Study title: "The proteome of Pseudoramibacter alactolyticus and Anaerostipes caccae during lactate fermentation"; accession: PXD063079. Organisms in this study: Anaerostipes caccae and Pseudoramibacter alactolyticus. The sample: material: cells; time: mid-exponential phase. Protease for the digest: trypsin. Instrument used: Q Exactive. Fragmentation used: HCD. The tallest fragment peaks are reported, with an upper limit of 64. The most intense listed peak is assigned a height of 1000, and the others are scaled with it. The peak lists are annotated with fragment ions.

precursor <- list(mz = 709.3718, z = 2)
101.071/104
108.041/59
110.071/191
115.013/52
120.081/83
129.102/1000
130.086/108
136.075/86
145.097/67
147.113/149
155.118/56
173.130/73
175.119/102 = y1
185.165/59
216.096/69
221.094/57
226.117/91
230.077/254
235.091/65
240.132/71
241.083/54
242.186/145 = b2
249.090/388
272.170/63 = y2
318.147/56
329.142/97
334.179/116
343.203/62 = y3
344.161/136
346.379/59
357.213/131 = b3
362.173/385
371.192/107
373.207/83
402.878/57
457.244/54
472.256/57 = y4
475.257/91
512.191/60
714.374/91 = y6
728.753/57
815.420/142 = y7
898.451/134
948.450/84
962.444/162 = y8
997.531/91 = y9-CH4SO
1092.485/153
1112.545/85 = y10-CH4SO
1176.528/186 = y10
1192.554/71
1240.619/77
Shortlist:
  LKDVM(+15.99)TLEEAPR, very strong, 99%
Modified residues: oxidation on M5
Formula: C60H104N16O21S
Calculated monoisotopic mass: 1416.7283 Da
Backbone bonds with an ion: 9 of 11
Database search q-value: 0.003
Taxon: Pseudoramibacter alactolyticus